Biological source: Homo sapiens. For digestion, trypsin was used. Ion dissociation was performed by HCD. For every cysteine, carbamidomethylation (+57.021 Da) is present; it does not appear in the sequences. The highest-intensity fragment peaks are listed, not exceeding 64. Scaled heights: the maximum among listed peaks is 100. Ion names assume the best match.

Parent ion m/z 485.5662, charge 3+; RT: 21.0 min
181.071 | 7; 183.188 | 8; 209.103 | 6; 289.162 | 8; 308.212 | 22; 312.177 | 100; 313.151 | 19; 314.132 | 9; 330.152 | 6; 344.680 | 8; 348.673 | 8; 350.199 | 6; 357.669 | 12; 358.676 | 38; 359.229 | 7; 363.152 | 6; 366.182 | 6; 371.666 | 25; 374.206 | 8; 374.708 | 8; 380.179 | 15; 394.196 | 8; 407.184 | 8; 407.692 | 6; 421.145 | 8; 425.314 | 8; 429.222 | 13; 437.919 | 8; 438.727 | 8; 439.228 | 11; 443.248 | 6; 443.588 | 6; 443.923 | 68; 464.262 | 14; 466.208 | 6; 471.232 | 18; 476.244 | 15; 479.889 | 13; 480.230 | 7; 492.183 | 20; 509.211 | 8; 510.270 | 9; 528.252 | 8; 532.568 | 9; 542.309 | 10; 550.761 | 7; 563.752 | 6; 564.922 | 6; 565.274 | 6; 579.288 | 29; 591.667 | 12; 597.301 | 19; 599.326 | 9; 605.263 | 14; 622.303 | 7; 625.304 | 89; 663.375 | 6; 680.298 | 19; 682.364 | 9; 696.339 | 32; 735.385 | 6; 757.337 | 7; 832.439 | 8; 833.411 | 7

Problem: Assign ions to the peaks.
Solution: 181.07 b1, 209.10 internal HA, 312.18 y2, 313.15 y5^2+, 314.13 internal PTD, 348.67 y6^2+, 371.67 b6-17^2+, 380.18 b6^2+, 407.18 b7-17^2+, 421.15 b3-17, 479.89 precursor-17^3+, 492.18 b4-17, 509.21 b4, 528.25 y4, 563.75 b10-17^2+, 565.27 y10-17^2+, 605.26 b5-17, 625.30 y5, 696.34 y6

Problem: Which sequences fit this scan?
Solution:
- (carb)-HQEALHAPTDHR [0.99]

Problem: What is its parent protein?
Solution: Serine/threonine-protein kinase MRCK gamma (CDC42BPG, Q6DT37), residues 433 to 444.

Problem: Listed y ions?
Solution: y2, y4, y5 and y6.

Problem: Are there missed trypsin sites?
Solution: Zero missed sites.